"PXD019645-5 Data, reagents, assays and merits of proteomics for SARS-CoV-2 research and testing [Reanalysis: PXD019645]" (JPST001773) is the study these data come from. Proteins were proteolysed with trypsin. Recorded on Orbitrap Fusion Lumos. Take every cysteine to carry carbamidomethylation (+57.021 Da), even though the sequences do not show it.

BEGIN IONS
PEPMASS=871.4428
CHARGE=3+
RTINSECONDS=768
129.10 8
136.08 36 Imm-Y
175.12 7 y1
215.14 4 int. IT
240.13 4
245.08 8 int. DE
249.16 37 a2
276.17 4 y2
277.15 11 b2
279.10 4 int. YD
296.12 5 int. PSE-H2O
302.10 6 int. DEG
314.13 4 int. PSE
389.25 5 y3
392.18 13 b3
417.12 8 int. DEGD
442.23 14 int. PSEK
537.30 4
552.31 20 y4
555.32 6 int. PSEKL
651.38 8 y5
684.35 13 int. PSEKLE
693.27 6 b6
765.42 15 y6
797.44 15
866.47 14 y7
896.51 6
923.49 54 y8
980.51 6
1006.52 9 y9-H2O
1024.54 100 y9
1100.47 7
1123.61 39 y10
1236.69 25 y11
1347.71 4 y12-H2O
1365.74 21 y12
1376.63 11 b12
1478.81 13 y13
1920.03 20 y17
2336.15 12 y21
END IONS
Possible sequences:
* LYDEGDPSEKLELVTGTNVYITR: 0.99
Modifications: none
Theoretical neutral mass: 2611.3017 Da
Share of listed intensity explained: 92%
Bond coverage: 16 of 22
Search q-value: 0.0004
Observed mass: 2611.307 Da
Order not fixed by the main ion series: L1-Y2, E4-D6, P7-K10